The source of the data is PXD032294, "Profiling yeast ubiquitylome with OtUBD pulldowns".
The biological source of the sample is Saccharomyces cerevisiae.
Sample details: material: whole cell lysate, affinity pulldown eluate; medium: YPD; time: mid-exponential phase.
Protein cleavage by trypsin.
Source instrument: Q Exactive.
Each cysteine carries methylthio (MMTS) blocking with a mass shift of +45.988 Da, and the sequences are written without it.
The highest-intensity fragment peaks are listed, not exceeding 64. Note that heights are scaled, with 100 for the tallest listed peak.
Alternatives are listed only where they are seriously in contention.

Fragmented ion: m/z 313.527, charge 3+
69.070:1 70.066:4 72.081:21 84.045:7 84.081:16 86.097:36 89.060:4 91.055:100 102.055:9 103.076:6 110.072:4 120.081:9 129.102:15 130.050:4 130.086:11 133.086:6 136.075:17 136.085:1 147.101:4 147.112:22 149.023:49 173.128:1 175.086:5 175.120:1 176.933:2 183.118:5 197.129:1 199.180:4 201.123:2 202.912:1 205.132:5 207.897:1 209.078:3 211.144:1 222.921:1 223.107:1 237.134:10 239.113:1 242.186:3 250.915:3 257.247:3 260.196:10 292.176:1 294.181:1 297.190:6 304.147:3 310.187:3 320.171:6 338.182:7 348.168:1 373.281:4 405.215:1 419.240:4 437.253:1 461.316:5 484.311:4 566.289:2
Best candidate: VHTVEILK
Assignment confidence: 99%
Competing matches: n/a
Mods: none; Molecular formula: C43H75N11O12; Cleavages seen: 6 of 7; Protein: AP-1 accessory protein LAA1 (LAA1, P39526); Location: 493-500; Residues whose order the peaks leave open: V1-H2
Ion assignments:
  86.10 imm. L/I
  147.11 y1
  72.08 imm. V
  84.08 imm. K-NH3
  129.10 y1-H2O
  130.09 y1-NH3
  260.20 y2
  237.13 b2
  102.06 imm. E
  84.05 imm. E-H2O
  338.18 b3
  320.17 b3-H2O
  484.31 y4-H2O
  419.24 b4-H2O
  373.28 y3
  110.07 imm. H
  242.19 y2-H2O
  310.19 a3
  566.29 b5
  437.25 b4